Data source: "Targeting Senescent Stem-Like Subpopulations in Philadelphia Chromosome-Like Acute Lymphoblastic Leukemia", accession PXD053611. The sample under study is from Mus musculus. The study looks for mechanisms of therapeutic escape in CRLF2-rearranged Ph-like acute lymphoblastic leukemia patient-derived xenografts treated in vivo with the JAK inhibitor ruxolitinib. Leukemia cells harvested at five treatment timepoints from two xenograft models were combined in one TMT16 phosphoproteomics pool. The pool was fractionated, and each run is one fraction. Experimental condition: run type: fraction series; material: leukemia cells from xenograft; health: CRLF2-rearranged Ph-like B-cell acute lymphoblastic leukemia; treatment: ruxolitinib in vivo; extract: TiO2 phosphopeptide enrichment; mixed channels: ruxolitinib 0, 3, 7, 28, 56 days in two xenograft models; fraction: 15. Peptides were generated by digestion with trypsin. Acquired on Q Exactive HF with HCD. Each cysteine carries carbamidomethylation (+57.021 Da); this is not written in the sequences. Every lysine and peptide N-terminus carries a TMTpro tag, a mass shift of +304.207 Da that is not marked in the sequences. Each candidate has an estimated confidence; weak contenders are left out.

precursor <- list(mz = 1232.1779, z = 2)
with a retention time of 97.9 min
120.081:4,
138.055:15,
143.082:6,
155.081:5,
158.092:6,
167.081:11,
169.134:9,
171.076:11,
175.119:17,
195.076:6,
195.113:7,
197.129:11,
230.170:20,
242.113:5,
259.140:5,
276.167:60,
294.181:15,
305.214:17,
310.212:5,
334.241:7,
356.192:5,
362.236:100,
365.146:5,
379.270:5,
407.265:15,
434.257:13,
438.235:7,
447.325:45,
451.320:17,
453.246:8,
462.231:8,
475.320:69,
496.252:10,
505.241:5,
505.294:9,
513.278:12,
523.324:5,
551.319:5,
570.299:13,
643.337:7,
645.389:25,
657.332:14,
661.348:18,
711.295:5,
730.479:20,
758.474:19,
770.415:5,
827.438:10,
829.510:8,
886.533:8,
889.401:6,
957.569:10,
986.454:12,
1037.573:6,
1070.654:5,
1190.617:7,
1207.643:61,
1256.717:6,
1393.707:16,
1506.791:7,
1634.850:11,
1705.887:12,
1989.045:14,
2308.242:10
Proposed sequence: GLP[Oxidation]GIAGALGEP[Oxidation]GPLGISGPP[Oxidation]GAR - moderate
Peak annotations:
mz,ion
362.236,b1
475.320,b2
1207.643,y13
447.325,a2
645.389,b4
730.479,a5
758.474,b5
305.214,intact tag
175.119,y1
1393.707,y15
657.332,y7
1989.045,y22
570.299,y6
513.278,y5
1705.887,y19
171.076,internal-P[Oxidation]G
1634.850,y18
827.438,y9
957.569,b8
496.252,y5-NH3
829.510,b6
886.533,b7
334.241,a1
1190.617,y13-NH3
1506.791,y16
438.235,internal-P[Oxidation]GPLG
1037.573,y11
143.082,internal-P[Oxidation]G-CO
158.092,y1-NH3
1256.717,b11
155.081,internal-GP
1070.654,b9
770.415,y8
551.319,internal-P[Oxidation]GPLGI
242.113,internal-SGP